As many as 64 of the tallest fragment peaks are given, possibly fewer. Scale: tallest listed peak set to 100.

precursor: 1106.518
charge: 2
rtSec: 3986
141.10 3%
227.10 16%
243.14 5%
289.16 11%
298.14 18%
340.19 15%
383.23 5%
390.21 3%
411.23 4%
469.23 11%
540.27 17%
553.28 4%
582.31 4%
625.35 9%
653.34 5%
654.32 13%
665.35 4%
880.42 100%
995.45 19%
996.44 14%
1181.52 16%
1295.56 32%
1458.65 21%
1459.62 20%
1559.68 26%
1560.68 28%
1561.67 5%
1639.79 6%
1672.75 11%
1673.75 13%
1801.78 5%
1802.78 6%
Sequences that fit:
#1 APELELTYNWDPETYTGGR	99%
PTMs: none
Molecular formula: C99H142N24O34
Calculated mass: 2211.0120 Da
Intensity explained: 88%
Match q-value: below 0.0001
Protein match: Aldoketomutase (gloA, Q57CM6)
Protein positions: 58-76
Order taken from the database: A1-E3, P12-E13, G17-R19
Marked peaks: 289.16 (y3+), 390.21 (y4+), 553.28 (y5+), 654.32 (y6+), 880.42 (y8+), 995.45 (y9+), 1181.52 (y10+), 1295.56 (y11+), 1458.65 (y12+), 1559.68 (y13+), 1672.75 (y14+), 1801.78 (y15+), 298.14 (b3+), 411.23 (b4+), 540.27 (b5+), 653.34 (b6+), 141.10 (a2+), 383.23 (a4+), 227.10 (int(PE)), 243.14 (int(EL)), 340.19 (int(PEL)), 469.23 (int(PELE)), 582.31 (int(PELEL)), 1560.68 (y13+ iso1), 1673.75 (y14+ iso1), 1802.78 (y15+ iso1)

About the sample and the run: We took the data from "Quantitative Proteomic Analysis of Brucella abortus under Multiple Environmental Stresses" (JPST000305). The origin of the sample is Brucella abortus. Recorded for this sample: strain: 104-M; material: cells. Enzyme: trypsin. These spectra were measured on Q Exactive.